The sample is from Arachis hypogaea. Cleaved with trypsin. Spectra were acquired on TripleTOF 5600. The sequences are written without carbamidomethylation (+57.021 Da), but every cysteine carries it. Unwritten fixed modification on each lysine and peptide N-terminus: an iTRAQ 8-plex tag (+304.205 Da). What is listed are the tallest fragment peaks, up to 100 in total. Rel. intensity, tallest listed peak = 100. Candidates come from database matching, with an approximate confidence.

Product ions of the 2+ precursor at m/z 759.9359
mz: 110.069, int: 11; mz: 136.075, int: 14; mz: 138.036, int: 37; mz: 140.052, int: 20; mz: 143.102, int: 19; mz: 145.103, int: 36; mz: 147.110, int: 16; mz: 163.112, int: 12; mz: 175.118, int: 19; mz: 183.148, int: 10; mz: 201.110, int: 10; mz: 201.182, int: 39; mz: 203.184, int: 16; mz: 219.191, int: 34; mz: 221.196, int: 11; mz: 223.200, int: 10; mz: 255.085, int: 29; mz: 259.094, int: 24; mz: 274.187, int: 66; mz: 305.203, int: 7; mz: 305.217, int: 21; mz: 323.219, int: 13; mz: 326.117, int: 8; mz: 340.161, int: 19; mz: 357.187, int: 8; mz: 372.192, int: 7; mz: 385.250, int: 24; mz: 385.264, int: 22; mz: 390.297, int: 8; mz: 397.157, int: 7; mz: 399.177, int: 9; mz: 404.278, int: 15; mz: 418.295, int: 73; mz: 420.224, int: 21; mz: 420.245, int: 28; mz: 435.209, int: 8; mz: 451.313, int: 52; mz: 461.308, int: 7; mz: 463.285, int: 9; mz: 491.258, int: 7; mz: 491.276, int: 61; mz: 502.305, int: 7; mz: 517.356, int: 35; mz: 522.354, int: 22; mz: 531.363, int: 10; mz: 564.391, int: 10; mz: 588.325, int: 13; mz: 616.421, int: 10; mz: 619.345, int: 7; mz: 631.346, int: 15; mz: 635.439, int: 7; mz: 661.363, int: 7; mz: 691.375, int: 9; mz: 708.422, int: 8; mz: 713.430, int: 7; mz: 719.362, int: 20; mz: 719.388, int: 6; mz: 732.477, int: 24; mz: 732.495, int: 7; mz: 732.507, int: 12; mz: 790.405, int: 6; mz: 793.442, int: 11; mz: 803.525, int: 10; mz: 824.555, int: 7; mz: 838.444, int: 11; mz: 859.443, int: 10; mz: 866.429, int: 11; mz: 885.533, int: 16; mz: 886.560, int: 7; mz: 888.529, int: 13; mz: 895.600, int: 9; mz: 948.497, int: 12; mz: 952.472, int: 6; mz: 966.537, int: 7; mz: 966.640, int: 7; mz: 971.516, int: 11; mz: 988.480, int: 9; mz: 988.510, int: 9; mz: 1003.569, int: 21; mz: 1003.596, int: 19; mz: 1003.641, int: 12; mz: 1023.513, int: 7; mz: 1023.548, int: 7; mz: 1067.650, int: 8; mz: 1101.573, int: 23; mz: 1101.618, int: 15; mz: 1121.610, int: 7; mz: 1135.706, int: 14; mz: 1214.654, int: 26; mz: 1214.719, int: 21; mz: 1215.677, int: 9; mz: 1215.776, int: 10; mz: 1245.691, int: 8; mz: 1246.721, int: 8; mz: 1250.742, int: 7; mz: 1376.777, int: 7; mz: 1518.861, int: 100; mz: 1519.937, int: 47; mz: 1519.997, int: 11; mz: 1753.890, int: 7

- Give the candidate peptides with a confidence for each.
  LIEIDELDVR (99%)

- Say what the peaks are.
  175.118 y1, 274.187 y2, 372.192 y3-NH3, 390.297 a1, 418.295 b1, 502.305 y4, 631.346 y5, 859.443 y7, 888.529 b5, 988.480 y8, 1101.573 y9, 1245.691 b8, 1518.861 precursor